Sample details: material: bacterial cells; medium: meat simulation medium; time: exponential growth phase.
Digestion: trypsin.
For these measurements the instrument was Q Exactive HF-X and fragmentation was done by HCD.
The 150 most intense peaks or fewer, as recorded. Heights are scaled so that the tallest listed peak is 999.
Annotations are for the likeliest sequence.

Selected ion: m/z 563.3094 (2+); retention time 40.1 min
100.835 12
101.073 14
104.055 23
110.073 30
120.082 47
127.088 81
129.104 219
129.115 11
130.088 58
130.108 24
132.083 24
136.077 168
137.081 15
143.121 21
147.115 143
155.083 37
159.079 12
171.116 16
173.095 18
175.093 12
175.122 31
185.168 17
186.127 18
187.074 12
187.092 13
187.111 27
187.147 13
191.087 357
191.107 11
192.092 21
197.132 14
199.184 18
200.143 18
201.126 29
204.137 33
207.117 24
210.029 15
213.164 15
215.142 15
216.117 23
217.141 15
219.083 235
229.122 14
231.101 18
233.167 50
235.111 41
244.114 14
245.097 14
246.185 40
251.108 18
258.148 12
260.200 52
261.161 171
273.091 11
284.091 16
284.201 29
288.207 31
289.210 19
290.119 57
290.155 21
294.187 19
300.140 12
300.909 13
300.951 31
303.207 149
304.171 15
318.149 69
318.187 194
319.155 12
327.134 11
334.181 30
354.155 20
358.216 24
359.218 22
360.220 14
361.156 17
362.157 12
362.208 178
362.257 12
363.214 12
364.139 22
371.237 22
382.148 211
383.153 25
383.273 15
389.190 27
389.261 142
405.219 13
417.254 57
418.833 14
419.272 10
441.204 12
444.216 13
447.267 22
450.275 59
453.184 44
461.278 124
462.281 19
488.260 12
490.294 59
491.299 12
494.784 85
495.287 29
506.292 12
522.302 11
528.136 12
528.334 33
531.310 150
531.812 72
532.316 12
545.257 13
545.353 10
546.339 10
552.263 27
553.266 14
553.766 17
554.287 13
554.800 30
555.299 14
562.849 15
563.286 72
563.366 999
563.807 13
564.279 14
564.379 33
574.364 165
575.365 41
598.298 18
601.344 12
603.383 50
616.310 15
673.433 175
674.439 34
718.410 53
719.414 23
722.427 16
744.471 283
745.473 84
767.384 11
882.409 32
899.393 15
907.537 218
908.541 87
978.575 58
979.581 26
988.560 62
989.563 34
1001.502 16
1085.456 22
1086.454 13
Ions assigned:
mz,ion
104.055,imm M
129.104,y1-H2O+
130.088,y1-NH3+
130.108,y1-H2O+ iso1
136.077,imm Y
137.081,imm Y iso1
143.121,int. AV-CO
147.115,y1+
155.083,b2-CH4SO+
159.079,int. TG
171.116,int. AV
185.168,int. VI-CO
186.127,y2-H2O+
187.111,y2-NH3+
191.087,a2+
192.092,a2+ iso1
201.126,int. VT
204.137,y2+
207.117,int. AY-CO
213.164,int. VI
219.083,b2+
235.111,int. AY
258.148,int. VTG
261.161,y3+
284.201,int. AVI
318.149,b3-CH4SO+
319.155,b3-CH4SO+ iso1
334.181,int. YAV
354.155,a3+
362.208,y4+
363.214,y4+ iso1
364.139,b3-H2O+
382.148,b3+
383.153,b3+ iso1
383.273,int. AVIV
389.190,b4-CH4SO+
405.219,int. AYAV
447.267,int. YAVI
453.184,b4+
461.278,y5+
462.281,y5+ iso1
488.260,b5-CH4SO+
531.310,parent-CH4SO++
531.812,parent-CH4SO++ iso1
532.316,parent-CH4SO++ iso2
554.800,parent-NH3++
555.299,parent-NH3++ iso1
574.364,y6+
575.365,y6+ iso1
601.344,b6-CH4SO+
673.433,y7+
674.439,y7+ iso1
744.471,y8+
745.473,y8+ iso1
907.537,y9+
908.541,y9+ iso1
978.575,y10+
979.581,y10+ iso1
Leading candidate: M[+15.9949]AYAVIVTGGK [0.99]
PTMs: oxidation on M1 | Calculated mass: 1124.5900 Da | Precursor error: +12.7 ppm | Backbone bonds with an ion: 10 of 10 | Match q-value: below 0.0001 | Stretches of unproven order: none